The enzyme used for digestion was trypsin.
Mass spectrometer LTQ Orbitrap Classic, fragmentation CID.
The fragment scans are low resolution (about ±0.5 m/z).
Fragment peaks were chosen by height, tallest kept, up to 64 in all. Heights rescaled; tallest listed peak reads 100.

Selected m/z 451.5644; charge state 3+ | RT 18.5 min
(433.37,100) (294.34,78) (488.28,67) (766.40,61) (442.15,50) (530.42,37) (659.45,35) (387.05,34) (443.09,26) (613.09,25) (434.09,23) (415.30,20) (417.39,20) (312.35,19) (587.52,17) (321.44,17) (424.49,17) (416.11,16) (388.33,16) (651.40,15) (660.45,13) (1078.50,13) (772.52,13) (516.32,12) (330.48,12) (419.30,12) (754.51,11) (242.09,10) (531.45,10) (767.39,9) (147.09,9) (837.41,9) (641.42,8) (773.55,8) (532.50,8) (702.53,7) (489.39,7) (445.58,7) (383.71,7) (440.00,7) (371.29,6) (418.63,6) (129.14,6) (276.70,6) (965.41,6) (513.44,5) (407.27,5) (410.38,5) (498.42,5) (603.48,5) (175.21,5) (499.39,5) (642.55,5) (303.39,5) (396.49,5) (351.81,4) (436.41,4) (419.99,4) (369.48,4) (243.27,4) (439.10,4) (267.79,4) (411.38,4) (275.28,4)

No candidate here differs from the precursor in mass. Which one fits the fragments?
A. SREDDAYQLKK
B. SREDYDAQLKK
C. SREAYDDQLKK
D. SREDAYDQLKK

Answer: B

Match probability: 0.99
Fragment assignments:
y1 147.09
y2 275.28
y3 388.33
y4 516.32
y5 587.52
y5²⁺ 294.34
y6 702.53
y6²⁺ 351.81
y7²⁺ 433.37
b4 488.28
b5 651.40
b6 766.40
b6²⁺ 383.71
b7 837.41
b7²⁺ 419.30
b8 965.41
b9 1078.50
y1-H2O 129.14
y3-NH3 371.29
y4-H2O 498.42
y7-H2O²⁺ 424.49
b7-H2O²⁺ 410.38
b4 M+1 489.39
b6 M+1 767.39